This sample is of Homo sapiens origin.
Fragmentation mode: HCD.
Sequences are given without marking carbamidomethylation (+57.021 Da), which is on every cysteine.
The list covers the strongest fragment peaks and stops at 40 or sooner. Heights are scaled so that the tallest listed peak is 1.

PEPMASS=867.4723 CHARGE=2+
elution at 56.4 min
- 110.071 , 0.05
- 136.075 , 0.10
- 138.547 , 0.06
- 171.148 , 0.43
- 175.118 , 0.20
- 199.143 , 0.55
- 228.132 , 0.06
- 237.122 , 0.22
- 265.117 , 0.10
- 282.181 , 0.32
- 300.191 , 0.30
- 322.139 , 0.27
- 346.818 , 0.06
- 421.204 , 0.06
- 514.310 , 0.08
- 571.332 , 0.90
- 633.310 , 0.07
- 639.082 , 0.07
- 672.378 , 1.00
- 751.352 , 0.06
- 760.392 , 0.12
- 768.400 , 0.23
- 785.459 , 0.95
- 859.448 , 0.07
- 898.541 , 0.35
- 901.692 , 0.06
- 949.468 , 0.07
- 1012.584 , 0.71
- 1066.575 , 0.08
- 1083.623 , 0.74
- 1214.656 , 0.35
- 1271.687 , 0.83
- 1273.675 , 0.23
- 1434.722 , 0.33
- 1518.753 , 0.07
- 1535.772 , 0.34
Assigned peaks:
y4	514.310
y5	571.332
y6	672.378
y7	785.459
y8	898.541
y9	1012.584
y10	1083.623
y11	1214.656
y12	1271.687
y14	1535.772
y14^2	768.400
b2	199.143
b3	300.191
b9	949.468
y14-NH3	1518.753
b3-H2O	282.181
b6-H2O	633.310
a2	171.148
NL internal	228.132
TY-CO internal	237.122
TY internal	265.117
TYG internal	322.139
VTYG internal	421.204
Y immonium	136.075
Suggested sequence: VVTYGMANLLTGPKRN
Match probability: 0.99
Modifications: none; Elemental formula: C76H128N22O22S; Precursor error: +0.4 ppm; Protein match: Synaptic vesicle membrane protein VAT-1 homolog (VAT1, Q99536); Organism: Homo sapiens; Order not shown by the fragments: P13-N16